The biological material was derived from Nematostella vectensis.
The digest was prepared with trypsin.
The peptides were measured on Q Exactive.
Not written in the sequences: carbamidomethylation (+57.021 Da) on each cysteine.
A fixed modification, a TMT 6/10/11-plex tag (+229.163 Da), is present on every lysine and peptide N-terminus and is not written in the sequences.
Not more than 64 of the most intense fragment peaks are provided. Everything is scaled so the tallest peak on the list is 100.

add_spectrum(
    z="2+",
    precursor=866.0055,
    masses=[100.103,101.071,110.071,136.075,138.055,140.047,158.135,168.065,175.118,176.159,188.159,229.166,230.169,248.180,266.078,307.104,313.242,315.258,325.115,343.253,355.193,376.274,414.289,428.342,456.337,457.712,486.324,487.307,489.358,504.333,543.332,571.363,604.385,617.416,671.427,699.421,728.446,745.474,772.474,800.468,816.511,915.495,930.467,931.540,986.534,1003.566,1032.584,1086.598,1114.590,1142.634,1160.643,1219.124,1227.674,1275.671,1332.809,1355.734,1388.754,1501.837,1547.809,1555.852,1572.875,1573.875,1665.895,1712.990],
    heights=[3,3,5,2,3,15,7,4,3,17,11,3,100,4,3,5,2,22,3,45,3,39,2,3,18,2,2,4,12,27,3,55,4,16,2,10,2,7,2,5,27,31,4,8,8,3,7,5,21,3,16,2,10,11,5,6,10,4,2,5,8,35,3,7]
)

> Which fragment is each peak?
y1 +K 376.27
y2 +Q 504.33
y3 +I 617.42
y4 +Q 745.47
y5 +A 816.51
y6 +D 931.54
y7 +T 1032.58
y8 +Q 1160.64
y9 +D 1275.67
y10 +L 1388.75
b1 +L 343.25
b2 +L 456.34
b3 +D 571.36
b4 +Q 699.42
b5 +T 800.47
b6 +D 915.50
b7 +A 986.53
b8 +Q 1114.59
b9 +I 1227.67
b10 +Q 1355.73
y2-H2O 486.32
y2-NH3 487.31
y4-NH3 728.45
y8-H2O 1142.63
a1 315.26
a2 428.34
a4 671.43
a5 772.47
a8 1086.60
Q immonium 101.07
whole tag 230.17

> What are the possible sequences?
* LLDQTDAQIQK | 0.99

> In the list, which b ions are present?
b1, b2, b3, b4, b5, b6, b7, b8, b9 and b10.

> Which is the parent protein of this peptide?
Short-chain dehydrogenase/reductase 3 (NEMVEDRAFT_v1g109498, A7S945), residues 129 to 139.

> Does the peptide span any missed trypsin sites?
Missed sites: 0.

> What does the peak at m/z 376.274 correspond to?
At m/z 376.274: y1, corresponding to the last residue (K), charge 1+.